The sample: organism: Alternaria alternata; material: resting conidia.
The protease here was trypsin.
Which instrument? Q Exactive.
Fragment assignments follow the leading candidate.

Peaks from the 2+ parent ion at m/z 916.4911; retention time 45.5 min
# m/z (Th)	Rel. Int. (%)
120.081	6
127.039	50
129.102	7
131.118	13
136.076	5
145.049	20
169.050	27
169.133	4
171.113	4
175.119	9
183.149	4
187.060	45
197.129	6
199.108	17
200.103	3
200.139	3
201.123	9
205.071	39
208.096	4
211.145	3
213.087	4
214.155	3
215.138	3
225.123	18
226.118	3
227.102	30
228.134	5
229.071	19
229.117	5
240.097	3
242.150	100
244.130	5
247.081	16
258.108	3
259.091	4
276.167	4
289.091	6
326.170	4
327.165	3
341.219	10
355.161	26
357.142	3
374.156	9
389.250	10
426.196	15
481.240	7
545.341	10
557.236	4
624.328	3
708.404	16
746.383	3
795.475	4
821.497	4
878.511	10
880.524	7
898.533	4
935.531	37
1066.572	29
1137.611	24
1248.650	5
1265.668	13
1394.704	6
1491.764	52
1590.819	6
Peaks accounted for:
m/z 175.12: y1
m/z 276.17: y2
m/z 389.25: y3
m/z 545.34: y5
m/z 708.40: y6
m/z 878.51: y8
m/z 935.53: y9
m/z 1066.57: y10
m/z 1137.61: y11
m/z 1265.67: y12
m/z 1394.70: y13
m/z 1491.76: y14
m/z 746.38: y14 2+
m/z 1590.82: y15
m/z 242.15: b2
m/z 341.22: b3
m/z 1248.65: y12-NH3
m/z 624.33: y12-H2O 2+
m/z 225.12: b2-NH3
m/z 214.16: a2
m/z 169.13: internal VP-CO
m/z 171.11: internal GI
m/z 197.13: internal VP
m/z 199.11: internal PE-CO
m/z 200.10: internal QA
m/z 200.14: internal QV-CO
m/z 215.14: internal LT
m/z 227.10: internal PE
m/z 228.13: internal QV
m/z 240.10: internal EQ-H2O
m/z 258.11: internal EQ
m/z 326.17: internal VPE
m/z 355.16: internal PEQ
m/z 426.20: internal PEQA
m/z 557.24: internal PEQAM
m/z 136.08: imm. Y
Peptide call: IQVPEQAMGGIYGVLTR
Match probability: 99%
Modifications: none
Monoisotopic mass: 1830.9662 Da
Precursor mass error: +0.8 ppm
Matched intensity: 61%
Observed mass: 1830.968 Da
Peptide ends: one end was not made by the enzyme
Order not fixed by the main ion series: I1-Q2, G10-I11, G13-V14